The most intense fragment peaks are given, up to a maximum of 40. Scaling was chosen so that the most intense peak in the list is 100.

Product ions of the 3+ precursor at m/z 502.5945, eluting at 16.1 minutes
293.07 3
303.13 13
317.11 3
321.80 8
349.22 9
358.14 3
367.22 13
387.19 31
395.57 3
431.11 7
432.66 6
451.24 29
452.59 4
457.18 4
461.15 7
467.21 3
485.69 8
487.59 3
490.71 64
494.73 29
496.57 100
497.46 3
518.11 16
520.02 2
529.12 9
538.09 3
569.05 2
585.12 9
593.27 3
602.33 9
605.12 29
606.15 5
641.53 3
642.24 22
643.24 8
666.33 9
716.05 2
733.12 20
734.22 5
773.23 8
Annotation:
431.11 → y3
518.11 → y4
605.12 → y5
733.12 → y6
367.22 → y6²⁺
432.66 → y7²⁺
461.15 → y8²⁺
457.18 → b2
585.12 → b3
642.24 → b4
773.23 → b5
387.19 → b5²⁺
451.24 → b6²⁺
494.73 → b7²⁺
538.09 → b8²⁺
602.33 → b9²⁺
666.33 → b10²⁺
485.69 → b7-H2O²⁺
529.12 → b8-H2O²⁺
303.13 → y2 or y5²⁺
496.57 → prec-H2O³⁺
606.15 → y5+i
643.24 → b4+i
734.22 → y6+i
Peptide: [+229.1629]-QVQGMQSSQQR, high, 99%
Formula: C57[13C]4H105N20[15N]O21S
Precursor mass error: -0.2 ppm
Intensity explained: 77%
Bonds covered: 9 of 10
Protein match: V-type proton ATPase subunit G 2 (Atp6v1g2, Q9WTT4)
Order taken from the database: Q1-V2

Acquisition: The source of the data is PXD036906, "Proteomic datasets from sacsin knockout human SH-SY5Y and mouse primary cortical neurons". The sample was taken from Mus musculus. Proteolysis was carried out with trypsin. MS/MS fragmentation: CID. The fragment scans are low resolution (about ±0.5 m/z).